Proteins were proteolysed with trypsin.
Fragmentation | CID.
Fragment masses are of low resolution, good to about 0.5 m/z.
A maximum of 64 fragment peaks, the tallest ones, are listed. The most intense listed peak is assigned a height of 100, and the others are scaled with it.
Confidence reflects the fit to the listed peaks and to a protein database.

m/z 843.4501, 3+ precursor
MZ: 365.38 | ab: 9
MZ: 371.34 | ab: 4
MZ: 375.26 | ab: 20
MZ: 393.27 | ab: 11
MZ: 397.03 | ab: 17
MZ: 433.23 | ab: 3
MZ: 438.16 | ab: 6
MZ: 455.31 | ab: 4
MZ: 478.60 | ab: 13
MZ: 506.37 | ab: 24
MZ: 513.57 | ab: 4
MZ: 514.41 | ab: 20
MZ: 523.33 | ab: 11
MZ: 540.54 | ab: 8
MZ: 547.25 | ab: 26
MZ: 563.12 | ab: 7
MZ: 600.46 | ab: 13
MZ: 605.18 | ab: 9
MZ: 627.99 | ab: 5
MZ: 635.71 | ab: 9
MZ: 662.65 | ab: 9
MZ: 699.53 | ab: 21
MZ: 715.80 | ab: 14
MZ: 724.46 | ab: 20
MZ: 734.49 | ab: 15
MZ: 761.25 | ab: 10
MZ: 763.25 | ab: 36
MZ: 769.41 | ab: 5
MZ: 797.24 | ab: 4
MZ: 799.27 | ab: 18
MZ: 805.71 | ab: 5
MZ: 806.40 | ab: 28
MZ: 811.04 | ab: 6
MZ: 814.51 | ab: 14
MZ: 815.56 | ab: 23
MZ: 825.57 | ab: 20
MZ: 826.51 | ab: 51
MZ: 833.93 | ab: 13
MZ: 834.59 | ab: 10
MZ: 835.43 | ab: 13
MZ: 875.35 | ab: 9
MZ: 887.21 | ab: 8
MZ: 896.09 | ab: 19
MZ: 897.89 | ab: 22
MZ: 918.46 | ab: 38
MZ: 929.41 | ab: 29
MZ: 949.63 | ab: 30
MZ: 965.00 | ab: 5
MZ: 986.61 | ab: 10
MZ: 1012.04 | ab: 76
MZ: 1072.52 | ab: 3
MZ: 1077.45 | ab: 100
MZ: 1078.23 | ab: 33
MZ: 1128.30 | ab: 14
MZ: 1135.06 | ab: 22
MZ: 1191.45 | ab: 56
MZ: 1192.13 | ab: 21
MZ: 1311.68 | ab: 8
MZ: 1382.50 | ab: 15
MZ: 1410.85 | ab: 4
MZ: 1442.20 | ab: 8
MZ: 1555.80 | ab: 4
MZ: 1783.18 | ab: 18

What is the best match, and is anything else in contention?
* TGLNTIATDPDLVVEAALEVMDIK (confidence 90%)

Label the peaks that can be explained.
y3 375.26
y4 506.37
y5 605.18
y6 734.49
y8 918.46
y13 2+ 715.80
y17 2+ 929.41
y18 2+ 965.00
y20 2+ 1072.52
b6 600.46
b13 1311.68
b14 1410.85
b16 2+ 806.40
b18 2+ 897.89
b20 2+ 1012.04
b21 2+ 1077.45
b22 2+ 1135.06
b23 2+ 1191.45

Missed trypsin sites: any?
No.

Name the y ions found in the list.
y3, y4, y5, y6, y8, y13, y17, y18 and y20.